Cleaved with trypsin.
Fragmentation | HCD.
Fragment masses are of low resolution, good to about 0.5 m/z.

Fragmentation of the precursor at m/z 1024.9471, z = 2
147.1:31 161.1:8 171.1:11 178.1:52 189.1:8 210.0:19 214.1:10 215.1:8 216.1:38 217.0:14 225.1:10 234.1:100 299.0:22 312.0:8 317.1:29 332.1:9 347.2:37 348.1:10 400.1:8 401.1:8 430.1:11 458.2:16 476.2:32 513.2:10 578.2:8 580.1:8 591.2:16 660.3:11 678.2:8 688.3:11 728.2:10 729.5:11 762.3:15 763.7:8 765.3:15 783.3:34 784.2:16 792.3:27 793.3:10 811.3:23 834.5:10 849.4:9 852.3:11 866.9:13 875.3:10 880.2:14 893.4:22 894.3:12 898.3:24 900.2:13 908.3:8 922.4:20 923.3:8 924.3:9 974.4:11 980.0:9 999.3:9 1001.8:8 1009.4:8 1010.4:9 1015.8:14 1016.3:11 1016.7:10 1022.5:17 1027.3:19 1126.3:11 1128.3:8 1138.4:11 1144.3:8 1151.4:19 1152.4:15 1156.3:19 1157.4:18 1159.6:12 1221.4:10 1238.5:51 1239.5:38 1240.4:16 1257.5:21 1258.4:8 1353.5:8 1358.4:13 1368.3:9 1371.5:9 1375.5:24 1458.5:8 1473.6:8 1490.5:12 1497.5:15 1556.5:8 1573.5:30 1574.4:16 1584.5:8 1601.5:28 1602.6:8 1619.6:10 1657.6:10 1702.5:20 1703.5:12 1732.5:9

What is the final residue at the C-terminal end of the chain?
That is lysine (K).

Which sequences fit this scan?
TSQLT(fo)DHSEETNSDELSK (confidence 90%)

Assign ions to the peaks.
y2: 234.1
y11: 1238.5
y2-18: 216.1
y11 iso1: 1239.5
y3: 347.2
a7: 783.3
y4: 476.2
y1: 147.1
b14: 1573.5
b3: 317.1
y7: 792.3
b8: 898.3
y12: 1375.5
b7: 811.3
y8: 893.4
b3-18: 299.0
b11: 1257.5
b15: 1702.5
b10: 1156.3
y10: 1151.4
b9: 1027.3
y9: 1022.5
y4-18: 458.2
b14 iso1: 1574.4
y5: 591.2
y10 iso1: 1152.4
precursor-18^2: 1015.8
b8-18: 880.2
y15^2: 866.9
b15 iso1: 1703.5
y8 iso1: 894.3
y13: 1490.5
y12^2: 688.3
b4: 430.1
y17^2: 974.4
b10-18: 1138.4
b2-18: 171.1
y6-18: 660.3
y14: 1619.6
y11-17: 1221.4
b9-17: 1010.4
b12: 1371.5
b2: 189.1
b11 iso1: 1258.4
b13: 1458.5
y6: 678.2
y13-17: 1473.6
a2: 161.1
b16^2: 908.3
b12-18: 1353.5
b14-17: 1556.5
b9-18: 1009.4

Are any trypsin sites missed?
None present.